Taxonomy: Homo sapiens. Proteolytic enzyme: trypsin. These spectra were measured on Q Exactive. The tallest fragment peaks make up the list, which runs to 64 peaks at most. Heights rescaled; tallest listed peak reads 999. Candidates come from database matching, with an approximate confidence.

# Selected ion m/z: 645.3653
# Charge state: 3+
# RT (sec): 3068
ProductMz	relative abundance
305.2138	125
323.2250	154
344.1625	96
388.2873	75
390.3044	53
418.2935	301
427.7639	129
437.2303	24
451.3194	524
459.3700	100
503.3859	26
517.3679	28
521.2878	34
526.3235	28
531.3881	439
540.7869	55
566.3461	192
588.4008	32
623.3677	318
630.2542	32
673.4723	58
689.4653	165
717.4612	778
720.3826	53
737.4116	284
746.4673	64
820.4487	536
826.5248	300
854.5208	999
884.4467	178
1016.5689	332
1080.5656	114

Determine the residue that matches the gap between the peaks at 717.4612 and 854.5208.
gap=137.0596; residue=histidine (H); residue mass=137.0589

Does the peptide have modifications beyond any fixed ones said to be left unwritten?
Affirmative: a TMTpro tag on the N-terminus, oxidation on M7 and a TMTpro tag on K11.

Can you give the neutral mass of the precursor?
1933.074 Da, i.e. (m/z − 1.00728) × 3.

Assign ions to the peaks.
451.3194 = y1; 566.3461 = y2; 623.3677 = y3; 737.4116 = y4; 884.4467 = y5; 1080.5656 = y7; 540.7869 = y7^2; 418.2935 = b1; 717.4612 = b3; 854.5208 = b4; 427.7639 = b4^2; 720.3826 = y4-17; 820.4487 = y5-64; 1016.5689 = y7-64; 390.3044 = a1; 503.3859 = a2; 689.4653 = a3; 826.5248 = a4; 344.1625 = PVM[+15.9949] internal; 437.2303 = LWH internal; 630.2542 = PVM[+15.9949]NGD internal; 305.2138 = tag ion

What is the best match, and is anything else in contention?
[+304.2071]-LLWHPVM[+15.9949]NGDK[+304.2071]
P(correct): 99%
Also possible: none

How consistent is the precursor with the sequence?
The deviation from the calculated m/z of 645.3653 is 0.0 ppm.

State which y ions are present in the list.
y1, y2, y3, y4, y5 and y7.

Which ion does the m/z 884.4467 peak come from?
The ion y5 gives the peak at m/z 884.4467; it corresponds to the last 5 residues (MNGDK), charge 1+.